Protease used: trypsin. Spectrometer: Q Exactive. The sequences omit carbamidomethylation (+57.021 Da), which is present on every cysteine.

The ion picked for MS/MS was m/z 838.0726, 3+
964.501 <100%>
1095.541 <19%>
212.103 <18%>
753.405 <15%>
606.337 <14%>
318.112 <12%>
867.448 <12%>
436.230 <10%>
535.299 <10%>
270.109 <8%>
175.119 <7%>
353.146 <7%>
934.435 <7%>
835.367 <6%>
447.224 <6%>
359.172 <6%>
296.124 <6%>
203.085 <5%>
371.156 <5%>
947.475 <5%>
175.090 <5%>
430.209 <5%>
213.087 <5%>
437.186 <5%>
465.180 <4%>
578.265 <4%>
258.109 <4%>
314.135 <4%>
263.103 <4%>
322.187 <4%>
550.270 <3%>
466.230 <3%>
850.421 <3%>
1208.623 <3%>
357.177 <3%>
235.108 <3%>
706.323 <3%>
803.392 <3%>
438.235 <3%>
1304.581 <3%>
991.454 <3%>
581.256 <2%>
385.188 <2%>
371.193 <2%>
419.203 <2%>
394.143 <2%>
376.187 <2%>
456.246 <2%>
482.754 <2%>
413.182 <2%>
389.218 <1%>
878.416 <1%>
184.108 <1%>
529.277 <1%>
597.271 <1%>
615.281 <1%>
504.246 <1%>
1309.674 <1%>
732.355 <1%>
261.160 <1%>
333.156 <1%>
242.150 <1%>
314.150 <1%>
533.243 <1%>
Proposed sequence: AMDFLQEVGPDTLMPNFAVNFR (confident)
Formula: C113H170N28O33S2
Calculated mass: 2511.1927 Da
Intensity explained: 90%
Bond coverage: 19 of 21
Neutral mass: 2511.196 Da
Residues whose order the peaks leave open: A1-M2, P10-D11
Assigned peaks: 175.090 a2, 175.119 y1, 184.108 internal PN-CO, 203.085 b2, 212.103 internal PN, 213.087 internal PD, 235.108 internal DF-CO, 242.150 internal LQ, 258.109 internal QE, 261.160 internal FL, 263.103 internal DF, 270.109 internal GPD, 296.124 internal PDT-H2O, 314.135 internal PDT, 318.112 b3, 322.187 y2, 333.156 internal NFA, 357.177 internal QEV, 359.172 internal PNF, 371.156 internal GPDT, 371.193 internal LQE, 376.187 internal DFL, 389.218 internal FLQ, 394.143 internal MDF, 419.203 y3-NH3, 430.209 internal PNFA, 436.230 y3, 437.186 a4, 465.180 b4, 482.754 y8++, 504.246 internal DFLQ, 529.277 internal PNFAV, 535.299 y4, 550.270 a5, 578.265 b5, 606.337 y5, 706.323 b6, 753.405 y6, 835.367 b7, 850.421 y7-NH3, 867.448 y7, 934.435 b8, 947.475 y8-NH3, 964.501 y8, 991.454 b9, 1095.541 y9, 1208.623 y10, 1304.581 b12, 1309.674 y11